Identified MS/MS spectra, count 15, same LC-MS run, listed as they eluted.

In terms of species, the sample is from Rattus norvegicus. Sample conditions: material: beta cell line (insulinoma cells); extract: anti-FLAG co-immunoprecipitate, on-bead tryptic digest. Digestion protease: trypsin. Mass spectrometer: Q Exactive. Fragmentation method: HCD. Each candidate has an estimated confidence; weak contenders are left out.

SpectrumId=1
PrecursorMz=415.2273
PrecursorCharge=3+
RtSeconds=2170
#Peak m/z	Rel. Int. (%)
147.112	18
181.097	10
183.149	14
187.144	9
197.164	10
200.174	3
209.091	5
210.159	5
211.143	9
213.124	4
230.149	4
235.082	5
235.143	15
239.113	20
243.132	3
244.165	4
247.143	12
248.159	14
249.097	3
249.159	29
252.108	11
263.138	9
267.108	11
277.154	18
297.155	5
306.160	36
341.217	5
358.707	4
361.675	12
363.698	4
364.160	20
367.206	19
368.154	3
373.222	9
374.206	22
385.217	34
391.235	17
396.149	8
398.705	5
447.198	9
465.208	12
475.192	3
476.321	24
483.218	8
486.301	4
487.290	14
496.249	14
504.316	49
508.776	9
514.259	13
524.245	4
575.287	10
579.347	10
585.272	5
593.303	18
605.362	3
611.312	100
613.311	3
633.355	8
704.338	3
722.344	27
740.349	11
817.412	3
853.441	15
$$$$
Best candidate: KVYLEPEHTK 99%
Formula: C57H90N14O17; Theoretical neutral mass: 1242.6608 Da; Cleavages seen: 7 of 9
Ions assigned:
147.112	y(1)
248.159	y(2)
385.217	y(3)
514.259	y(4)
611.312	y(5)
306.160	y(5)(2+)
740.349	y(6)
853.441	y(7)
391.235	b(3)
504.316	b(4)
633.355	b(5)
230.149	y(2)-H2O
367.206	y(3)-H2O
496.249	y(4)-H2O
593.303	y(5)-H2O
297.155	y(5)-H2O(2+)
722.344	y(6)-H2O
361.675	y(6)-H2O(2+)
210.159	b(2)-H2O
211.143	b(2)-NH3
373.222	b(3)-H2O
374.206	b(3)-NH3
486.301	b(4)-H2O
487.290	b(4)-NH3
200.174	a(2)
476.321	a(4)
605.362	a(5)
235.143	internal VY-CO
239.113	internal HT
243.132	internal LE
249.097	internal EH-H2O
249.159	internal YL-CO
263.138	internal VY
267.108	internal EH
277.154	internal YL
364.160	internal PEH
368.154	internal EHT
465.208	internal PEHT

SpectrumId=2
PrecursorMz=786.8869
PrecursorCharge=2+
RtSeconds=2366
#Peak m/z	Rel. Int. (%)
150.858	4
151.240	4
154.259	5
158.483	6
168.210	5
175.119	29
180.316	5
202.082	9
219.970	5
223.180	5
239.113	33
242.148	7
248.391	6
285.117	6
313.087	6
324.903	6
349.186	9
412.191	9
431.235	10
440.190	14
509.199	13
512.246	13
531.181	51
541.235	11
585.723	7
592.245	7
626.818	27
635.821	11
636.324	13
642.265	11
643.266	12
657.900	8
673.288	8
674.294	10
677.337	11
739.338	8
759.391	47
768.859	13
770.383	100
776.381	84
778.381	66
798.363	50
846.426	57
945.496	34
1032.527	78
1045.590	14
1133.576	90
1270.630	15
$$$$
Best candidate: NSTHTSVSPAIESSR 99%
Formula: C63H105N21O26; Theoretical neutral mass: 1571.7540 Da; Cleavages seen: 9 of 14
Ions assigned:
175.119	y(1)
349.186	y(3)
759.391	y(7)
846.426	y(8)
945.496	y(9)
1032.527	y(10)
1133.576	y(11)
1270.630	y(12)
635.821	y(12)(2+)
202.082	b(2)
440.190	b(4)
541.235	b(5)
626.818	y(12)-H2O(2+)
677.337	y(13)-H2O(2+)
285.117	b(3)-H2O
412.191	a(4)
239.113	internal TH
636.324	y(12)(2+) iso1

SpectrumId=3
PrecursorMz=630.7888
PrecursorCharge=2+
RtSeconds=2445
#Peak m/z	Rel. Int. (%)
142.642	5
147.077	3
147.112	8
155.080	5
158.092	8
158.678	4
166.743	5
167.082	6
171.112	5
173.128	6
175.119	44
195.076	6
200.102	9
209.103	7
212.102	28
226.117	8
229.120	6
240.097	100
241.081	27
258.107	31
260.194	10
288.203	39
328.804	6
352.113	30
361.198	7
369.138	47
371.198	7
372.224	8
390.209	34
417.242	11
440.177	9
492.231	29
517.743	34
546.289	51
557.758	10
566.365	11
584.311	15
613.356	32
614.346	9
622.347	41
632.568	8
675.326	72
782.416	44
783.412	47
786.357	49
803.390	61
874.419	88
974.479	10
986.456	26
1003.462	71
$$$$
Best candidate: EQEAQEEELR 99%
Formula: C50H81N15O23; Theoretical neutral mass: 1259.5630 Da; Cleavages seen: 8 of 9
Ions assigned:
175.119	y(1)
288.203	y(2)
417.242	y(3)
546.289	y(4)
675.326	y(5)
803.390	y(6)
874.419	y(7)
1003.462	y(8)
258.107	b(2)
158.092	y(1)-NH3
786.357	y(6)-NH3
986.456	y(8)-NH3
557.758	y(9)-NH3(2+)
240.097	b(2)-H2O
241.081	b(2)-NH3
369.138	b(3)-H2O
440.177	b(4)-H2O
200.102	internal AQ

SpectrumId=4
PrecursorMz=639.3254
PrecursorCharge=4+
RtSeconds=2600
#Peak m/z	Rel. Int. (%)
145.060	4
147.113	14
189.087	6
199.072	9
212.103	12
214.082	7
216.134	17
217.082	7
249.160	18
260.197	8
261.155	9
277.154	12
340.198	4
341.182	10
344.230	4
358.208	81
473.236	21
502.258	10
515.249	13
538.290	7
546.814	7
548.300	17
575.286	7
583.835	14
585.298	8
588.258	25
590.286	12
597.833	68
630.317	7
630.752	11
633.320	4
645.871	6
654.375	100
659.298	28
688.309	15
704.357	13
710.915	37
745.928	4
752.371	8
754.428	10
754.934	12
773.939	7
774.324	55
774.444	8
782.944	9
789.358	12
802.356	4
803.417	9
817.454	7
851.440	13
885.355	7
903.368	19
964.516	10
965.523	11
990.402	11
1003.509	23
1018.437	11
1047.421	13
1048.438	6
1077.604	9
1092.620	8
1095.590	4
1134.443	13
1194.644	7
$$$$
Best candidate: SKKPARPNSEVLLSGSEDADDPNK 99%
Formula: C106H176N32O41; Theoretical neutral mass: 2553.2671 Da; Cleavages seen: 16 of 23
Ions assigned:
147.113	y(1)
261.155	y(2)
358.208	y(3)
473.236	y(4)
588.258	y(5)
659.298	y(6)
774.324	y(7)
903.368	y(8)
990.402	y(9)
1047.421	y(10)
1134.443	y(11)
216.134	b(2)
344.230	b(3)
1095.590	b(10)
548.300	b(10)(2+)
1194.644	b(11)
597.833	b(11)(2+)
654.375	b(12)(2+)
710.915	b(13)(2+)
754.428	b(14)(2+)
782.944	b(15)(2+)
340.198	y(3)-H2O
341.182	y(3)-NH3
885.355	y(8)-H2O
745.928	b(14)-NH3(2+)
773.939	b(15)-H2O(2+)
817.454	b(16)-H2O(2+)
145.060	internal SG
189.087	internal SE-CO
199.072	internal SE-H2O
212.103	internal PN
217.082	internal SE
754.934	b(14)(2+) iso1
774.444	b(15)-H2O(2+) iso1

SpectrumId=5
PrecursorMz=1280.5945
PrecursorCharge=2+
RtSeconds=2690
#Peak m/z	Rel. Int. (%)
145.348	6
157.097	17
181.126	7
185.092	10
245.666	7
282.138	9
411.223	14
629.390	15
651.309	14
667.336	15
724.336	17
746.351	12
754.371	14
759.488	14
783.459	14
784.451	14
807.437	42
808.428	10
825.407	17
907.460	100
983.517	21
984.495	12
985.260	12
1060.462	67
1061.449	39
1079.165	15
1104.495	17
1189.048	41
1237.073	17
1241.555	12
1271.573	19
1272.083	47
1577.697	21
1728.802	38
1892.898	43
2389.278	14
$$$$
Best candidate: SPPATGSAYGSSQKEESAASGGAAYTK 90%
Formula: C107H166N30O43; Theoretical neutral mass: 2559.1725 Da; Cleavages seen: 10 of 26
Ions assigned:
411.223	y(3)
667.336	y(7)
754.371	y(8)
825.407	y(9)
1241.555	y(13)
1728.802	y(18)
1104.495	y(23)(2+)
1237.073	y(26)(2+)
185.092	b(2)
1577.697	b(16)
651.309	b(8)-H2O
157.097	a(2)
1271.573	precursor-H2O(2+)
1272.083	precursor-NH3(2+)

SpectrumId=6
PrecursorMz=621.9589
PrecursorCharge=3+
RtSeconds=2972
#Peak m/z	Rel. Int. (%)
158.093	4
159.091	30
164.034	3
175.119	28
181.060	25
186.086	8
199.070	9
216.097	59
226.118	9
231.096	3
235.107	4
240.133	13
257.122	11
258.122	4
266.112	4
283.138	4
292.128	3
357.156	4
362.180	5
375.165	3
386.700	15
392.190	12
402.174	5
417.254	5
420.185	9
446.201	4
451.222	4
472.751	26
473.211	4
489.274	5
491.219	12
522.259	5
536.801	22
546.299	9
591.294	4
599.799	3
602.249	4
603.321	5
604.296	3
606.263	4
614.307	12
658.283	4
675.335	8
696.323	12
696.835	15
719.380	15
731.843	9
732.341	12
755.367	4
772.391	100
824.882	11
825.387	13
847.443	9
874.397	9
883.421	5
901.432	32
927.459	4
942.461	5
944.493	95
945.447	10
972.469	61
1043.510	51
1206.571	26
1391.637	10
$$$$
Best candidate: SQWAGGAYAAEPEENKR 99%
Formula: C80H118N24O28; Theoretical neutral mass: 1862.8547 Da; Cleavages seen: 12 of 16
Ions assigned:
175.119	y(1)
417.254	y(3)
546.299	y(4)
675.335	y(5)
772.391	y(6)
386.700	y(6)(2+)
901.432	y(7)
451.222	y(7)(2+)
972.469	y(8)
1043.510	y(9)
522.259	y(9)(2+)
1206.571	y(10)
1391.637	y(13)
696.323	y(13)(2+)
731.843	y(14)(2+)
824.882	y(15)(2+)
216.097	b(2)
402.174	b(3)
473.211	b(4)
658.283	b(7)
158.093	y(1)-NH3
755.367	y(6)-NH3
883.421	y(7)-H2O
199.070	b(2)-NH3
874.397	b(9)-H2O
186.086	internal AGG
235.107	internal AY
257.122	internal AGGA
258.122	internal WA
292.128	internal GAY
159.091	W immonium
732.341	y(14)(2+) iso1
825.387	y(15)(2+) iso1

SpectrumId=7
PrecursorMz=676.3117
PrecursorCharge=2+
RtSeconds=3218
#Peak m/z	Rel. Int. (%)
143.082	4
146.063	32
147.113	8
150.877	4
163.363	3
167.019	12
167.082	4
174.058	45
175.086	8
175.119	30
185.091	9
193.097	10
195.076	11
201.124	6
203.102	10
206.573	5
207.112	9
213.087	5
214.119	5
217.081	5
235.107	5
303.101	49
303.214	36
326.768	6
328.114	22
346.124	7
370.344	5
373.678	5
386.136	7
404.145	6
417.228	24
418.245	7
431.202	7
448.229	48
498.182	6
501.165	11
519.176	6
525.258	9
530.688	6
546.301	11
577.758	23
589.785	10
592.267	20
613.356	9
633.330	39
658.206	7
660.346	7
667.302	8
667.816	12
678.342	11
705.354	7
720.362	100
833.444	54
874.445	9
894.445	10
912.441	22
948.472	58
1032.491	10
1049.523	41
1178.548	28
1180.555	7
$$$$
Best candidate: (ac)-METDLSSQDRK 99%
Formula: C53H90N16O23S; Theoretical neutral mass: 1350.6085 Da; Cleavages seen: 10 of 10
Ions assigned:
147.113	y(1)
303.214	y(2)
418.245	y(3)
546.301	y(4)
633.330	y(5)
720.362	y(6)
833.444	y(7)
417.228	y(7)(2+)
948.472	y(8)
1049.523	y(9)
525.258	y(9)(2+)
1178.548	y(10)
589.785	y(10)(2+)
174.058	b(1)
303.101	b(2)
404.145	b(3)
519.176	b(4)
1032.491	y(9)-NH3
386.136	b(3)-H2O
501.165	b(4)-H2O
146.063	a(1)
667.302	precursor-H2O(2+)
201.124	internal LS
217.081	internal TD
328.114	internal ETD-H2O
346.124	internal ETD

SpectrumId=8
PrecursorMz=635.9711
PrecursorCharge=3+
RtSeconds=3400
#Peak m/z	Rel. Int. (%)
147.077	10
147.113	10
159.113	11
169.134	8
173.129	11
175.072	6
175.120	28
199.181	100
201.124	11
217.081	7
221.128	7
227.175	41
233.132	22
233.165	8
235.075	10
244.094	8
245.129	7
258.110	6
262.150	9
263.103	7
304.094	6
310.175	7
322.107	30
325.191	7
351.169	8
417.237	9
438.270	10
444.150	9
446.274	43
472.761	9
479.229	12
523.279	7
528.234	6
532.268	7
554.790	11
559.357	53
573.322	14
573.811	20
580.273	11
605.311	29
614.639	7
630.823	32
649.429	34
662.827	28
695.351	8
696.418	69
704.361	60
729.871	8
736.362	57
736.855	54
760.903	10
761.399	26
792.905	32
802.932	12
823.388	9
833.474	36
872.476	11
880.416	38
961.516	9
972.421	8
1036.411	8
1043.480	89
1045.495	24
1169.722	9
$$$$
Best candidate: SSM(ox)LFDTM(ox)QHHLALSR 99%
Formula: C80H128N24O26S2; Theoretical neutral mass: 1904.8873 Da; Cleavages seen: 12 of 15
Ions assigned:
175.120	y(1)
262.150	y(2)
446.274	y(4)
559.357	y(5)
696.418	y(6)
833.474	y(7)
417.237	y(7)(2+)
554.790	y(9)(2+)
605.311	y(10)(2+)
662.827	y(11)(2+)
736.362	y(12)(2+)
792.905	y(13)(2+)
175.072	b(2)
322.107	b(3)
245.129	y(2)-NH3
472.761	y(8)-NH3(2+)
704.361	y(12)-CH4SO(2+)
760.903	y(13)-CH4SO(2+)
258.110	b(3)-CH4SO
304.094	b(3)-H2O
147.077	a(2)
614.639	precursor-CH4SO(3+)

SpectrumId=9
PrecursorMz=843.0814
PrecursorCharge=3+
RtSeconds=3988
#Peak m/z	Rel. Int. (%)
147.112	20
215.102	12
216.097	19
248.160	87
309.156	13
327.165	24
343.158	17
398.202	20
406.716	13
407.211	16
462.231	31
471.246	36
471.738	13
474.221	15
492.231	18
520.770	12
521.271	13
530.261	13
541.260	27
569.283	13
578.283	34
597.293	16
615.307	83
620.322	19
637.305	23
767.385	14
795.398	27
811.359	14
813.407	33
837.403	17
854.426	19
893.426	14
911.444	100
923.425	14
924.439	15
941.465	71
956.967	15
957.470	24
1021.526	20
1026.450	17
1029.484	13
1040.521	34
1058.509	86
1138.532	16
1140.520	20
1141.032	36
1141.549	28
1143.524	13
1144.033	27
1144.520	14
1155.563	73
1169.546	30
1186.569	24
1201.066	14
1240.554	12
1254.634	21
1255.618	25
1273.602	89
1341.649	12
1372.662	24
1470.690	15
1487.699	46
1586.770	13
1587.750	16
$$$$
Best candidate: KLGGDGSPTQVDVSQFGSFKEDTK 99%
Formula: C109H171N29O40; Theoretical neutral mass: 2526.2238 Da; Cleavages seen: 16 of 23
Ions assigned:
147.112	y(1)
248.160	y(2)
492.231	y(4)
620.322	y(5)
767.385	y(6)
854.426	y(7)
911.444	y(8)
1058.509	y(9)
1186.569	y(10)
1273.602	y(11)
637.305	y(11)(2+)
1372.662	y(12)
1487.699	y(13)
1586.770	y(14)
956.967	y(17)(2+)
1143.524	y(22)(2+)
615.307	b(7)
813.407	b(9)
407.211	b(9)(2+)
941.465	b(10)
1040.521	b(11)
520.770	b(11)(2+)
1155.563	b(12)
578.283	b(12)(2+)
1254.634	b(13)
1341.649	b(14)
837.403	b(17)(2+)
474.221	y(4)-H2O
893.426	y(8)-H2O
1169.546	y(10)-NH3
1470.690	y(13)-NH3
597.293	b(7)-H2O
795.398	b(9)-H2O
398.202	b(9)-H2O(2+)
924.439	b(10)-NH3
462.231	b(10)-H2O(2+)
1138.532	b(12)-NH3
569.283	b(12)-H2O(2+)
215.102	internal VD
216.097	internal SQ
309.156	internal PTQ-H2O
327.165	internal PTQ
343.158	internal QVD
541.260	internal PTQVD
521.271	b(11)(2+) iso1
957.470	y(17)(2+) iso1
1144.033	y(22)(2+) iso1

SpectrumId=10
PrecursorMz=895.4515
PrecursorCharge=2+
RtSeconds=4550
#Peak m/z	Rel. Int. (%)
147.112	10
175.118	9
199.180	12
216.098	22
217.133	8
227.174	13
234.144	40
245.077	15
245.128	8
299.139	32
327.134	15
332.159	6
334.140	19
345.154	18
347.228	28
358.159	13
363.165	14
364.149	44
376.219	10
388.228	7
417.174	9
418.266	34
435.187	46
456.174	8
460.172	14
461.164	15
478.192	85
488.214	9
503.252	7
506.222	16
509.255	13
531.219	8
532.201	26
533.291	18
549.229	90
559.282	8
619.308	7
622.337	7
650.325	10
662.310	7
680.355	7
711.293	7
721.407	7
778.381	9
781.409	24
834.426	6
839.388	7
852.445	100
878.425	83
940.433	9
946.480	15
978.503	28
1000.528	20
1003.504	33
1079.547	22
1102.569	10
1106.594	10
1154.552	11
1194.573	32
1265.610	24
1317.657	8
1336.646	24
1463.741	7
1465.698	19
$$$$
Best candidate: LDPFSQVGPGSETVTQK 90%
Formula: C78H124N20O28; Theoretical neutral mass: 1788.8894 Da; Cleavages seen: 6 of 16
Ions assigned:
147.112	y(1)
376.219	y(3)
946.480	y(9)
1003.504	y(10)
1102.569	y(11)
1317.657	y(13)
650.325	y(13)-H2O(2+)
Another precursor seems to contribute: IIVDELKQEVISTSSK (2+), giving b(2) 227.174, y(2) 234.144, y(5) 509.255, y(6) 622.337, y(7) 721.407, y(9) 978.503, y(10) 1106.594

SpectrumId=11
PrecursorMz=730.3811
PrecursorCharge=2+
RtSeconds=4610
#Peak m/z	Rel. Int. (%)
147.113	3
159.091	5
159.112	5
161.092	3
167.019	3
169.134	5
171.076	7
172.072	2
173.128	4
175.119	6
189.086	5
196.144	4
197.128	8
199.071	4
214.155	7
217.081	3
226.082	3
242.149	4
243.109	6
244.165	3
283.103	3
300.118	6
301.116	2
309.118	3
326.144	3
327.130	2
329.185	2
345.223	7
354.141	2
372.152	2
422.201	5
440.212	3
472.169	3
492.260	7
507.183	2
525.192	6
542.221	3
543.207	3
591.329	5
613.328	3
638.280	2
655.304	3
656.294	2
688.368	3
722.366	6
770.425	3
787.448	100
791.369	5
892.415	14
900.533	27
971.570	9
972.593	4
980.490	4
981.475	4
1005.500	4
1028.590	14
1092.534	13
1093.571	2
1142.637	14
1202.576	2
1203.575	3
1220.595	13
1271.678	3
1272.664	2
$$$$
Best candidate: TSENGALPVVSVMR 99%
Formula: C61H106N18O21S; Theoretical neutral mass: 1458.7501 Da; Cleavages seen: 9 of 13
Ions assigned:
175.119	y(1)
492.260	y(4)
591.329	y(5)
787.448	y(7)
900.533	y(8)
971.570	y(9)
1028.590	y(10)
1142.637	y(11)
1271.678	y(12)
189.086	b(2)
770.425	y(7)-NH3
171.076	b(2)-H2O
300.118	b(3)-H2O
472.169	b(5)-NH3
542.221	b(6)-H2O
543.207	b(6)-NH3
655.304	b(7)-H2O
656.294	b(7)-NH3
161.092	a(2)
169.134	internal PV-CO
172.072	internal NG
197.128	internal PV
199.071	internal SE-H2O
217.081	internal SE
242.149	internal GAL
243.109	internal NGA
283.103	internal ENG-H2O
301.116	internal ENG
372.152	internal ENGA

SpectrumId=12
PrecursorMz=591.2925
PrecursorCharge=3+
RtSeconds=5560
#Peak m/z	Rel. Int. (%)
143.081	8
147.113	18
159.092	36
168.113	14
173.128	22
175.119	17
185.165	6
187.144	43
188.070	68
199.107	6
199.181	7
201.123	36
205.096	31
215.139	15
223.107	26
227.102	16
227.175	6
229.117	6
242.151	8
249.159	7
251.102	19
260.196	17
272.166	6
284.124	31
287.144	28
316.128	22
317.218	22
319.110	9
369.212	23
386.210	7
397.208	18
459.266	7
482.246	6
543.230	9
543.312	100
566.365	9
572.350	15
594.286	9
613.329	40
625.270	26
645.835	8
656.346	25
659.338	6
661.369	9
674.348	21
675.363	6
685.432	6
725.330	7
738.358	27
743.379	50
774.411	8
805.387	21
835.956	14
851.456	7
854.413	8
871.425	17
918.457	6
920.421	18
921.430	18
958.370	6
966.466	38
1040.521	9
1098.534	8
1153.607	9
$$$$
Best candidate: (ac)-MLVEGSELQSGAQQPR 90%
Formula: C73H122N22O27S; Theoretical neutral mass: 1770.8570 Da; Cleavages seen: 7 of 15
Ions assigned:
175.119	y(1)
272.166	y(2)
656.346	y(6)
743.379	y(7)
871.425	y(8)
287.144	b(2)
386.210	b(3)
854.413	y(8)-NH3
Another precursor seems to contribute: AAVMHDILDMMPEGIK (3+), giving b(2) 143.081, y(1) 147.113, b(3) 242.151, y(2) 260.196, y(3) 317.218, y(5) 543.312, b(6) 625.270, y(6) 674.348, b(7) 738.358, y(8) 920.421, b(9) 966.466

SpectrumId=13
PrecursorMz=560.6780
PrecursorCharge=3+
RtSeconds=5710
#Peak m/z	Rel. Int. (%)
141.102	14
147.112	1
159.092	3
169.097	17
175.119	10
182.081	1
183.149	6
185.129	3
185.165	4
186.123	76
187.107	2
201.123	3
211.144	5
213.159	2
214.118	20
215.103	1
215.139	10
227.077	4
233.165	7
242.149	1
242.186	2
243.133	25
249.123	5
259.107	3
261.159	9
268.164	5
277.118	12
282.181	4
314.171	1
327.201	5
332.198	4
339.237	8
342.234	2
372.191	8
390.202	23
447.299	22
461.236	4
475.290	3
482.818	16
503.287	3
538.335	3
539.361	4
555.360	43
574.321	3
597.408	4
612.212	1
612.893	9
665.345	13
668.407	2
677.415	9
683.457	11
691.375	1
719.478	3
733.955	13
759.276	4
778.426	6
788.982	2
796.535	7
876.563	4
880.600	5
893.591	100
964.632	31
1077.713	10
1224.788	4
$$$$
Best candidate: NVLEFLAPLKPVAIR 99%
Formula: C80H134N20O19; Theoretical neutral mass: 1679.0134 Da; Cleavages seen: 10 of 14
Ions assigned:
175.119	y(1)
555.360	y(5)
683.457	y(6)
342.234	y(6)(2+)
796.535	y(7)
893.591	y(8)
447.299	y(8)(2+)
964.632	y(9)
482.818	y(9)(2+)
1077.713	y(10)
539.361	y(10)(2+)
1224.788	y(11)
612.893	y(11)(2+)
677.415	y(12)(2+)
733.955	y(13)(2+)
214.118	b(2)
327.201	b(3)
538.335	y(5)-NH3
876.563	y(8)-NH3
668.407	y(12)-H2O(2+)
186.123	a(2)
141.102	internal AP-CO
169.097	internal AP
183.149	internal PL-CO
185.129	internal LA
185.165	internal VL-CO
211.144	internal PL
213.159	internal VL
215.139	internal LE-CO
233.165	internal FL-CO
242.186	internal LK
243.133	internal LE
249.123	internal EF-CO
259.107	internal EF-H2O
261.159	internal FL
268.164	internal PVA
277.118	internal EF
282.181	internal LAP
332.198	internal FLA
339.237	internal PLK
372.191	internal LEF-H2O
390.202	internal LEF
461.236	internal EFLA
503.287	internal LEFL

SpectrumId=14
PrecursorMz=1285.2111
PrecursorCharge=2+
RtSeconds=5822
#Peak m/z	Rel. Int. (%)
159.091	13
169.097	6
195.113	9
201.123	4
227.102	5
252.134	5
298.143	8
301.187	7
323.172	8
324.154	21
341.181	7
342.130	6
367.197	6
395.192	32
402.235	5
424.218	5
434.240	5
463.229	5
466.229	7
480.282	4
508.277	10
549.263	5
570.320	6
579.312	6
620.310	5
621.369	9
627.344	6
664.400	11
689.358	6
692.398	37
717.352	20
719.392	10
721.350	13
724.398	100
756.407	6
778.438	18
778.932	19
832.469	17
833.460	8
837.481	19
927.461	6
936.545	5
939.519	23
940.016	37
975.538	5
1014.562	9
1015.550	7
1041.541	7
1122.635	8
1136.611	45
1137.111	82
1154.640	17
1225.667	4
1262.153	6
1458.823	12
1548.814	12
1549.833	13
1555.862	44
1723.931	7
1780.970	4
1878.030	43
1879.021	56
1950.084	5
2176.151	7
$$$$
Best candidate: LLAPPEAPGPAPPPAAWVIPGPATGPK 99%
Formula: C123H189N29O31; Theoretical neutral mass: 2568.4104 Da; Cleavages seen: 15 of 26
Ions assigned:
301.187	y(3)
402.235	y(4)
570.320	y(6)
627.344	y(7)
724.398	y(8)
837.481	y(9)
936.545	y(10)
1122.635	y(11)
1458.823	y(15)
1555.862	y(16)
778.438	y(16)(2+)
1723.931	y(18)
1780.970	y(19)
1878.030	y(20)
939.519	y(20)(2+)
1136.611	y(24)(2+)
621.369	b(6)
692.398	b(7)
1014.562	b(11)
664.400	a(7)
169.097	internal AP
195.113	internal PP
227.102	internal PE
252.134	internal PGP
323.172	internal APGP
324.154	internal PPE
395.192	internal APPE
424.218	internal PGPAT
434.240	internal PPPAA
549.263	internal PPEAPG
159.091	W immonium
940.016	y(20)(2+) iso1
1137.111	y(24)(2+) iso1
1879.021	y(20) iso1

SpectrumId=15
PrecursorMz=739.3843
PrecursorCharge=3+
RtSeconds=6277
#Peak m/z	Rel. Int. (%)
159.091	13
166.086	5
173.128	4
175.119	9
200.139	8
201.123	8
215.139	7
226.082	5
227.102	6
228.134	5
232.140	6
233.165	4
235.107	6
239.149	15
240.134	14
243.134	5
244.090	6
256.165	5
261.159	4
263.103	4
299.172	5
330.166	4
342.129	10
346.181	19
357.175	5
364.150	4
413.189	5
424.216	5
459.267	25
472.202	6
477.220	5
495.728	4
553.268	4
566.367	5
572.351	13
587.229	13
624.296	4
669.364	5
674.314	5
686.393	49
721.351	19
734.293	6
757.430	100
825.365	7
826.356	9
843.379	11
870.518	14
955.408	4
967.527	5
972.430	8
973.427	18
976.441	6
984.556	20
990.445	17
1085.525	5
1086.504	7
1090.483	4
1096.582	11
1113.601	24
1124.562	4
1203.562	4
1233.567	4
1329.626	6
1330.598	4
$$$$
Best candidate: QKPSSAEDFIENIANLINGR 99%
Formula: C95H154N28O33; Theoretical neutral mass: 2215.1233 Da; Cleavages seen: 12 of 19
Ions assigned:
175.119	y(1)
232.140	y(2)
346.181	y(3)
459.267	y(4)
572.351	y(5)
686.393	y(6)
757.430	y(7)
870.518	y(8)
984.556	y(9)
1113.601	y(10)
843.379	b(8)
990.445	b(9)
495.728	b(9)(2+)
669.364	y(6)-NH3
967.527	y(9)-NH3
1096.582	y(10)-NH3
239.149	b(2)-H2O
240.134	b(2)-NH3
424.216	b(4)-NH3
825.365	b(8)-H2O
826.356	b(8)-NH3
413.189	b(8)-H2O(2+)
973.427	b(9)-NH3
1085.525	b(10)-H2O
1086.504	b(10)-NH3
721.351	b(13)-H2O(2+)
200.139	internal NI-CO
215.139	internal IE-CO
226.082	internal EN-H2O
228.134	internal NI
233.165	internal FI-CO
235.107	internal DF-CO
243.134	internal IE
244.090	internal EN
261.159	internal FI
263.103	internal DF
299.172	internal NIA
357.175	internal IEN
472.202	internal PSSAE
587.229	internal PSSAED